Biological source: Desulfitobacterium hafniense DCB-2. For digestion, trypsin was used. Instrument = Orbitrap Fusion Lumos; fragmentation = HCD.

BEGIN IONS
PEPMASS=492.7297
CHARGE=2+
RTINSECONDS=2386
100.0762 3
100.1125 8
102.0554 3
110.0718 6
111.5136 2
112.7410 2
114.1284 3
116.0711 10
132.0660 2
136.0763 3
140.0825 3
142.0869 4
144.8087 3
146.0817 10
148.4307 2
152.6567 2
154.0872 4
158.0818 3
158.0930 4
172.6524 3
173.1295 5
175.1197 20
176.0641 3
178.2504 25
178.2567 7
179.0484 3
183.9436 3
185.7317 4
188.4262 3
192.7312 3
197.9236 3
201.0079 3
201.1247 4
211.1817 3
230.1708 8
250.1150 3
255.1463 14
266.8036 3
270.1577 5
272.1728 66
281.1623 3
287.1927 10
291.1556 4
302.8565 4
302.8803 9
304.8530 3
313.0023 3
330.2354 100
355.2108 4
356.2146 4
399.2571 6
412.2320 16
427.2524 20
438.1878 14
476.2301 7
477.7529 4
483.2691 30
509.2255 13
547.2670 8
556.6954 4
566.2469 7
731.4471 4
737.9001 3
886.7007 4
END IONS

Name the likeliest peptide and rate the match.
1. (+229.16)-GC(+47.98)AGM(+15.99)PR 90%

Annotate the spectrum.
158.0930 → y1-NH3
175.1197 → y1
230.1708 → cleaved tag
255.1463 → y2-NH3
272.1728 → y2
287.1927 → b1
355.2108 → y3-CH4SO
412.2320 → y4-CH4SO
438.1878 → b2
476.2301 → y4
483.2691 → y5-CH4SO
509.2255 → b3
547.2670 → y5
566.2469 → b4